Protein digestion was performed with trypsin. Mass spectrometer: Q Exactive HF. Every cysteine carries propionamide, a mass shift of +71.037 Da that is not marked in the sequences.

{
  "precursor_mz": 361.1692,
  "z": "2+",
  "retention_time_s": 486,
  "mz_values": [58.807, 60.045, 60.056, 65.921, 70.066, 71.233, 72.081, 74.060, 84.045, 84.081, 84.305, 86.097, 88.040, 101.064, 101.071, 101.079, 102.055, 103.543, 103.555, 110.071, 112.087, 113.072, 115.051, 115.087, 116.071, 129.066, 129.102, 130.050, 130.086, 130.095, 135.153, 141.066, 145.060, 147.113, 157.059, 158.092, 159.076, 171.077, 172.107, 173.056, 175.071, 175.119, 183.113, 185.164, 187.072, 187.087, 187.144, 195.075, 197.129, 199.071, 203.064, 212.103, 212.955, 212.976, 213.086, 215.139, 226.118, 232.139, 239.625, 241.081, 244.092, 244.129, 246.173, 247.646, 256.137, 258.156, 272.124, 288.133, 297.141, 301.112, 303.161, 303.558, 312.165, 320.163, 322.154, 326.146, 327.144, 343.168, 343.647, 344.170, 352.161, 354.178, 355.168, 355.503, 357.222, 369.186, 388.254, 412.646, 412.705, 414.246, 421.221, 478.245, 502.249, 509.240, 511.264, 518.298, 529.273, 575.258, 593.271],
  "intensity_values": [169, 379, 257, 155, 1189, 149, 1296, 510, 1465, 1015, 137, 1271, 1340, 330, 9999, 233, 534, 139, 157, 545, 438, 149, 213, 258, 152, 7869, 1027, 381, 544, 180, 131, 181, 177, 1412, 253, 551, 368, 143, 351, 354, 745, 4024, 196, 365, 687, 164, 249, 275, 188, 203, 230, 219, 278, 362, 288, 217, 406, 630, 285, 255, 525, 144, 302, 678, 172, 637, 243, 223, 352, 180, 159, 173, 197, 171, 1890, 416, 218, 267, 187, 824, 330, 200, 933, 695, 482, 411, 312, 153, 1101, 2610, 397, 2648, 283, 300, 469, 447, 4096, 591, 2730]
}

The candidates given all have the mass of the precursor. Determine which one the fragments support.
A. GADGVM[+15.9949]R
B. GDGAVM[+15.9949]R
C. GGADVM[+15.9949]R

A fits best.

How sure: 95%
Peak labels: 101.071 [a2] | 129.066 [b2] | 529.273 [y5-CH4SO] | 175.119 [y1] | 593.271 [y5] | 478.245 [y4] | 414.246 [y4-CH4SO] | 322.154 [y2] | 88.040 [Imm-D] | 72.081 [Imm-V] | 187.072 [int AD] | 258.156 [y2-CH4SO] | 575.258 [y5-H2O] | 158.092 [y1-NH3] | 244.092 [b3] | 357.222 [y3-CH4SO] | 112.087 [Imm-R-NH3] | 421.221 [y3] | 159.076 [int AD-CO] | 173.056 [int DG] | 297.141 [y5^2+] | 352.161 [p-H2O^2+] | 239.625 [y4^2+] | 272.124 [int DGV] | 288.133 [y5-H2O^2+] | 301.112 [b4] | 145.060 [int DG-CO]